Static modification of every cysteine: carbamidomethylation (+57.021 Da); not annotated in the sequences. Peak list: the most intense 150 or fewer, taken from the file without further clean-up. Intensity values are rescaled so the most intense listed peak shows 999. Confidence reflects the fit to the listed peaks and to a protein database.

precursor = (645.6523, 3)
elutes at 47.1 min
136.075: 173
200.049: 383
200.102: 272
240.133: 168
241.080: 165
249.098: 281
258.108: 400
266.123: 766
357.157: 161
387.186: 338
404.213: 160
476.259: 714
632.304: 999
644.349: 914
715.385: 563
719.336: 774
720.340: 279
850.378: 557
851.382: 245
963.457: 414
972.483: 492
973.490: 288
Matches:
- HQPLPAAQELMSPMQEK (0.99)
Modified residues: none
Formula: C83H135N23O26S2
Monoisotopic mass: 1933.9390 Da
Precursor mass error: -2.0 ppm
Bonds covered: 8 of 16
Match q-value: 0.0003
Protein: Reduced folate transporter (SLC19A1, A0AAA9SKF3)
Protein positions: 471-487
Neutral mass: 1933.935 Da
Order not shown by the fragments: H1-Q2, P3-L4, P5-A7, Q8-E9, P13-M14, Q15-K17
Annotation:
ion	m/z
y(5)	632.30
y(6)	719.34
b(2)	266.12
b(4)	476.26
b(7)	715.39
y(7)	850.38
b(9)	972.48
y(8)	963.46
internal QE	258.11
y(3)-NH3	387.19
b(9) M+1	973.49
b(2)-NH3	249.10
y(6) M+1	720.34
internal AQ	200.10
y(7) M+1	851.38
internal PAA	240.13
internal PMQ	357.16
y(3)	404.21

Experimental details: Sample source (organism): Bos taurus. Proteolysis: trypsin. Which instrument? Q Exactive.